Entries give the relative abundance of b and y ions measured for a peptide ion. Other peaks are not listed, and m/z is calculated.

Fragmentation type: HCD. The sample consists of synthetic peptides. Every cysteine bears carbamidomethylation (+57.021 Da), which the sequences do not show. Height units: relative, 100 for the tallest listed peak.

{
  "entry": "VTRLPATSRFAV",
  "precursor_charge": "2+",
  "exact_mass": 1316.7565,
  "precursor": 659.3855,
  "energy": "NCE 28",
  "peaks": [[118.086, 2, "y1"], [189.123, 5, "y2"], [201.123, 4, "b2"], [336.192, 3, "y3"], [357.224, 22, "b3"], [424.735, 3, "y8^2"], [470.309, 6, "b4"], [491.793, 25, "b9^2"], [492.293, 7, "y4"], [559.327, 6, "y10^2"], [565.327, 4, "b10^2"], [600.846, 15, "b11^2"], [609.851, 100, "y11^2"], [848.462, 34, "y8"], [961.547, 17, "y9"]]
}

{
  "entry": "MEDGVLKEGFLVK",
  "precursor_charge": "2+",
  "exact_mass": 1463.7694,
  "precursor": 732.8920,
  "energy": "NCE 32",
  "peaks": [[147.113, 98, "y1"], [246.181, 59, "y2"], [261.090, 61, "b2"], [359.265, 14, "y3"], [376.117, 26, "b3"], [433.139, 38, "b4"], [467.292, 3, "y8^2"], [506.334, 7, "y4"], [532.207, 24, "b5"], [545.337, 32, "y10^2"], [563.355, 33, "y5"], [602.850, 38, "y11^2"], [645.291, 10, "b6"], [667.372, 21, "y12^2"], [692.398, 53, "y6"], [773.386, 3, "b7"], [820.493, 64, "y7"], [902.429, 11, "b8"], [933.577, 100, "y8"], [1032.645, 4, "y9"], [1089.667, 19, "y10"], [1106.519, 17, "b10"], [1204.694, 37, "y11"], [1219.603, 20, "b11"], [1318.671, 9, "b12"], [1333.736, 10, "y12"]]
}

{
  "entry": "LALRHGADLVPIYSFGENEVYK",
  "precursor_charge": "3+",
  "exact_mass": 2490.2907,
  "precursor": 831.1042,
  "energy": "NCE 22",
  "peaks": [[147.113, 3, "y1"], [310.176, 4, "y2"], [409.245, 1, "y3"], [417.733, 17, "b8^2"], [454.314, 1, "b4"], [474.275, 60, "b9^2"], [493.235, 1, "y8^2"], [523.809, 89, "b10^2"], [572.335, 12, "b11^2"], [618.283, 3, "y10^2"], [628.877, 16, "b12^2"], [652.330, 2, "y5"], [710.409, 11, "b13^2"], [723.351, 100, "y12^2"], [753.925, 8, "b14^2"], [772.885, 4, "y13^2"], [781.373, 2, "y6"], [827.459, 3, "b15^2"], [834.458, 4, "b8"], [838.394, 15, "y7"], [855.970, 2, "b16^2"], [920.491, 1, "b17^2"], [947.542, 8, "b9"], [985.463, 9, "y8"], [1042.034, 1, "b19^2"], [1046.611, 61, "b10"], [1072.495, 14, "y9"], [1091.568, 2, "b20^2"], [1173.100, 2, "b21^2"], [1235.558, 15, "y10"], [1256.747, 2, "b12"], [1348.642, 2, "y11"], [1445.695, 34, "y12"]]
}

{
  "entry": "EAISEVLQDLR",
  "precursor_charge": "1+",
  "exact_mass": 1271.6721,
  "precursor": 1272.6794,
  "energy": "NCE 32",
  "peaks": [[175.119, 22, "y1"], [288.203, 100, "y2"], [314.171, 3, "b3"], [403.230, 3, "y3"], [530.246, 9, "b5"], [629.314, 14, "b6"], [644.373, 4, "y5"], [742.398, 5, "b7"], [743.441, 18, "y6"], [959.516, 4, "y8"], [1143.637, 13, "y10"]]
}